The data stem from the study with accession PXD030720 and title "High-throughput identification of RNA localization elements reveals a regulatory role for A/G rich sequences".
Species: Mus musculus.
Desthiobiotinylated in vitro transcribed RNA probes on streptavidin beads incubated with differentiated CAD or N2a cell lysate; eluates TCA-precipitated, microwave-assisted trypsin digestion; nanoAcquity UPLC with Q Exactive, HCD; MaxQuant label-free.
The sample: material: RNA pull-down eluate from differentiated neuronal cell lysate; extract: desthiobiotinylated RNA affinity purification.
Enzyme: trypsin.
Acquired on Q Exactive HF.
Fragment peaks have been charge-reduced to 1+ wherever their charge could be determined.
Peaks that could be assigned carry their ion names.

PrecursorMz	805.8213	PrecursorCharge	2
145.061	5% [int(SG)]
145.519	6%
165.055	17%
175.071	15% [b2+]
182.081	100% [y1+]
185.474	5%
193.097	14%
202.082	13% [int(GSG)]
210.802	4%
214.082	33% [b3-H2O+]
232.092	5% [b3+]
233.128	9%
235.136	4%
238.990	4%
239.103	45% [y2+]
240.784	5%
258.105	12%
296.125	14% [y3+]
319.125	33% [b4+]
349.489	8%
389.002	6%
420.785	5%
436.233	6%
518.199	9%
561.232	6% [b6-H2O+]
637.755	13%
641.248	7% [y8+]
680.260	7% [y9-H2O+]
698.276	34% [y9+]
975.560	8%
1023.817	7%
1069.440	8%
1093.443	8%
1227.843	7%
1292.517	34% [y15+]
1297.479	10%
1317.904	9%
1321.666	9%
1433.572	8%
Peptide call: SSGSPYGGGYGSGGGSGGY [strong]
Modified residues: none
Chemical formula: C67H91N19O28
Calculated mass: 1609.6281 Da
Neutral mass: 1609.628 Da
Residues whose order the peaks leave open: P5-Y10, S12-S16